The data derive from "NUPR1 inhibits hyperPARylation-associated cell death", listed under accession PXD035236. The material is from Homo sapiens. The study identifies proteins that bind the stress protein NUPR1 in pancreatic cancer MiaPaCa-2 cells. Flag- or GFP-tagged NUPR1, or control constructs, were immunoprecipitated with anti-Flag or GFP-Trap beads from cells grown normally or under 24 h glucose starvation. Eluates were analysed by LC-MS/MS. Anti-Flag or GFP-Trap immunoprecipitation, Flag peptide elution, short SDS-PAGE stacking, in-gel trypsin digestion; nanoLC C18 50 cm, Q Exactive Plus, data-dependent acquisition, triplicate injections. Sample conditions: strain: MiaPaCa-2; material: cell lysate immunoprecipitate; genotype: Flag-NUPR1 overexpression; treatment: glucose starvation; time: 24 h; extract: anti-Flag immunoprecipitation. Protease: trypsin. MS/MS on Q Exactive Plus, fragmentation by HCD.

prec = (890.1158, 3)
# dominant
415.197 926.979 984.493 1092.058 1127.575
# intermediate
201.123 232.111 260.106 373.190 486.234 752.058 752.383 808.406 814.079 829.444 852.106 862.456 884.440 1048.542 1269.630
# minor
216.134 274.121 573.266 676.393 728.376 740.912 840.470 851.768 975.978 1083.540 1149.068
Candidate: DLWASKN(+0.98)ENEEILERPAQLANAR
Match probability: 0.90
Molecular formula: C114H182N34O40
Calculated monoisotopic mass: 2667.3253 Da
Error: +0.1 ppm
Share of listed intensity explained: 74%
Bonds covered: 11 of 22
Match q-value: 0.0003
Source protein: LIM domain and actin-binding protein 1 (LIMA1, Q9UHB6)
Species: Homo sapiens
Measured neutral mass: 2667.326 Da
Order taken from the database: N9-E10, I12-R15, P16-R23
Annotation: y17^2+ = 984.493, y19^2+ = 1092.058, y20^2+ = 1127.575, y16^2+ = 926.979, b3 = 415.197, y21^3+ = 814.079, y18^2+ = 1048.542, precursor-17^3+ = 884.440, y22^3+ isotope = 852.106, b4 = 486.234, y15^2+ = 862.456, a2 = 201.123, y17-17^2+ = 975.978, y12^2+ = 676.393, b5 = 573.266, y13^2+ = 740.912, y8 = 840.470, y22^3+ = 851.768, internal-SK = 216.134, y19-17^2+ = 1083.540